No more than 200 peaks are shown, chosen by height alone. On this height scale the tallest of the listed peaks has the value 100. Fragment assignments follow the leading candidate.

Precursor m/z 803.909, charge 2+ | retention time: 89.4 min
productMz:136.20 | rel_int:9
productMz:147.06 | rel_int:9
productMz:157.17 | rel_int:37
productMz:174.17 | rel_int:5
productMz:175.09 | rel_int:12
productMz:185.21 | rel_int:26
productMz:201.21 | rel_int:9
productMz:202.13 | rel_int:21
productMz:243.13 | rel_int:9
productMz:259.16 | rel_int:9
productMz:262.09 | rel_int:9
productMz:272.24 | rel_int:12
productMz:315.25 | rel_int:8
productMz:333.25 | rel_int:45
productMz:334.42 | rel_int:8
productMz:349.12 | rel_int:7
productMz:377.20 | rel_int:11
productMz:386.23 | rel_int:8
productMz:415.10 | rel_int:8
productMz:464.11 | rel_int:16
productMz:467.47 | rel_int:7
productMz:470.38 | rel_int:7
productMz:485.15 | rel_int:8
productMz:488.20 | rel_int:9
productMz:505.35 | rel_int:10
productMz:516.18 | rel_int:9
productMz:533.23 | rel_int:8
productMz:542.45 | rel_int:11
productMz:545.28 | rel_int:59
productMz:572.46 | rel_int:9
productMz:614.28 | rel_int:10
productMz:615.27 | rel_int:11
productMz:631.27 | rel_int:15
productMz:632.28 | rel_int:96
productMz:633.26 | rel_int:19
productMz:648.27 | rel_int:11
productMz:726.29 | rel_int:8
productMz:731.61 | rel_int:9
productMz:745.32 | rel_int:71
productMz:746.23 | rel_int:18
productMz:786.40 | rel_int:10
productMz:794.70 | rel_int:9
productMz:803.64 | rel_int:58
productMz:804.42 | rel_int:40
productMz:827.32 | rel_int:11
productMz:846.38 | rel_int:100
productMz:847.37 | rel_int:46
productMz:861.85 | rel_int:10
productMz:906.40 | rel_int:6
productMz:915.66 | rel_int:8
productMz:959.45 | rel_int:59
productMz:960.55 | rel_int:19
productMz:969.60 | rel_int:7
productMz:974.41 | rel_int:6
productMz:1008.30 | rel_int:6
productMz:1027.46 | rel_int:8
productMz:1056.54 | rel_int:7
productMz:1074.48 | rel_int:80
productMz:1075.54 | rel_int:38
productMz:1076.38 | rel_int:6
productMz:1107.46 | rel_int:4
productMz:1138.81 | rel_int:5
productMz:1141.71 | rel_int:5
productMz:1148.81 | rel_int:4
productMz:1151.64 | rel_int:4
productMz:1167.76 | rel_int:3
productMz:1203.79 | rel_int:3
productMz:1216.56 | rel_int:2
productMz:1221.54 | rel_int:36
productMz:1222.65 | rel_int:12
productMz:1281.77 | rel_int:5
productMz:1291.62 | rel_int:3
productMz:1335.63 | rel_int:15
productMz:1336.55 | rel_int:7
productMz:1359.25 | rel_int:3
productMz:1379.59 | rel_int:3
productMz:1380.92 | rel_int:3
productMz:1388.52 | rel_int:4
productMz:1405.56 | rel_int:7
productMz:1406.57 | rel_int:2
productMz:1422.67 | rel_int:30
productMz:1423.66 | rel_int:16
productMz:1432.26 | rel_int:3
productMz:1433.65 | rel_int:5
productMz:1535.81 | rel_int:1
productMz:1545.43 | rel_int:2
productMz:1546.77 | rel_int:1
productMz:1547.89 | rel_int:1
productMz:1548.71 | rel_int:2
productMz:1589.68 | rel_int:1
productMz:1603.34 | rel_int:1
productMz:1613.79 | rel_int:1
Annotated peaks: 846.38 = y8 | 632.28 = y6 | 1074.48 = y10 | 745.32 = y7 | 959.45 = y9 | 545.28 = y5 | 847.37 = y8 isotope | 333.25 = y3 | 1075.54 = y10 isotope | 157.17 = a2 | 1221.54 = y11 | 1422.67 = y13 | 185.21 = b2 | 960.55 = y9 isotope | 633.26 = y6 isotope | 746.23 = y7 isotope | 1423.66 = y13 isotope | 631.27 = b6-17 | 1335.63 = y12 | 175.09 = y1 | 1222.65 = y11 isotope | 272.24 = b3 | 648.27 = b6 | 615.27 = y6-17 | 614.28 = y6-18 | 794.70 = p-18^2 | 259.16 = y2-17 | 516.18 = b5-17 | 315.25 = y3-18 | 533.23 = b5 | 386.23 = b4 | 1336.55 = y12 isotope | 1056.54 = y10-18 | 1405.56 = y13-17 | 1141.71 = b11-18 | 1406.57 = y13-17 isotope | 1535.81 = y14
Likeliest peptide: ALSNFDLTLSPDGTR (prob. 99%)
Modifications: none
Molecular formula: C69H111N19O25
Calculated mass: 1605.7999 Da
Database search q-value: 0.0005
Order not fixed by the main ion series: P11-D12, G13-T14

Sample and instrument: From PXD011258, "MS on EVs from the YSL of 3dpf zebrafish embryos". Biological source: Danio rerio. Experimental condition: material: extracellular vesicles. The peptides result from digestion with trypsin. Recorded with HCD fragmentation (instrument: LTQ Orbitrap). MS2 resolution: low (0.5 m/z tolerance).